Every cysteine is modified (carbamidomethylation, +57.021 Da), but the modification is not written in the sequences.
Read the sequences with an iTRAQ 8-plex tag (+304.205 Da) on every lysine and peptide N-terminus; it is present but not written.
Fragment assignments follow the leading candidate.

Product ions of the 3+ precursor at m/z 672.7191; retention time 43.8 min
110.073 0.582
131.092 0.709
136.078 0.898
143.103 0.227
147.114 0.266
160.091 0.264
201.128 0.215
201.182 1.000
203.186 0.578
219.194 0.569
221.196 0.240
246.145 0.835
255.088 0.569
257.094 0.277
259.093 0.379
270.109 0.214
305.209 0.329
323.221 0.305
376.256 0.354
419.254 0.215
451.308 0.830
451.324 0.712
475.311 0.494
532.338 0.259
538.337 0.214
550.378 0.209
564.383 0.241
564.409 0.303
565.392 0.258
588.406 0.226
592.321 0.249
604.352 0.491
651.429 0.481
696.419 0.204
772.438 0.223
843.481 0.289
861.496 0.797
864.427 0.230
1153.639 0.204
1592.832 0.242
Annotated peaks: imm. Y at 136.08 | b6 at 861.50 | y1 at 451.32 | b2 at 475.31 | y3 at 651.43 | b1 at 376.26 | y2 at 564.41 | b6-H2O at 843.48 | b3 at 588.41 | b5-H2O at 772.44
Possible peptides:
#1 AVIDSAYEVISLK | 0.99
Molecular formula: C78[13C]14H154N20[15N]2O27; Error: -20.3 ppm; Matched intensity: 30%; Bond coverage: 7 of 12; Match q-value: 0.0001; Measured neutral mass: 2015.135 Da; Residues whose order the peaks leave open: D4-A6, Y7-I10

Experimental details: The sample comes from Arachis hypogaea. Experimental condition: run type: fraction series; material: shell; extract: high-pH reversed-phase peptide fraction; itraq channels: mixed treatment conditions. Enzymatic digestion was performed using trypsin. MS/MS acquired on TripleTOF 5600.